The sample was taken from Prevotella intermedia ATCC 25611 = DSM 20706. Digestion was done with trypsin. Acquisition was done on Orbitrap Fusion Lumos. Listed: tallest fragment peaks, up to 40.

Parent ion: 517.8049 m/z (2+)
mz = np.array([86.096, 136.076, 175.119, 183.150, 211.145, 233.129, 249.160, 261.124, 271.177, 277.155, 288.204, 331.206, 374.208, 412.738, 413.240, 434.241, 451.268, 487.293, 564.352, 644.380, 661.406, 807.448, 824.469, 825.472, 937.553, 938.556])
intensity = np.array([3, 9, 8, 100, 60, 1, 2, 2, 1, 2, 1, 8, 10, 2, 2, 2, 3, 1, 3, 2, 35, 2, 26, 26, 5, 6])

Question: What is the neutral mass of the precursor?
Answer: From (m/z − 1.00728) × 2 we get 1033.595 Da.

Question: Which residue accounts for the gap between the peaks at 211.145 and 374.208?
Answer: That is a gap of 163.063, so it matches tyrosine (Y) (residue mass 163.063).

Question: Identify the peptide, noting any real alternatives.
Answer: PIYPLYLR
How sure: 0.99

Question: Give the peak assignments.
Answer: 86.096 is immonium L/I; 136.076 is immonium Y; 175.119 is y1; 183.150 is a2; 211.145 is b2; 233.129 is internal YP-28; 249.160 is internal IY-28; 261.124 is internal YP; 271.177 is y2-17; 277.155 is internal IY; 288.204 is y2; 331.206 is y5(2+); 374.208 is b3; 412.738 is y6(2+); 434.241 is y3-17; 451.268 is y3; 487.293 is internal IYPL; 564.352 is y4; 644.380 is y5-17; 661.406 is y5; 807.448 is y6-17; 824.469 is y6; 825.472 is y6 13C; 937.553 is y7

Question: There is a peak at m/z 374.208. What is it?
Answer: The ion b3 gives the peak at m/z 374.208; it corresponds to the first 3 residues (PIY), charge 1+.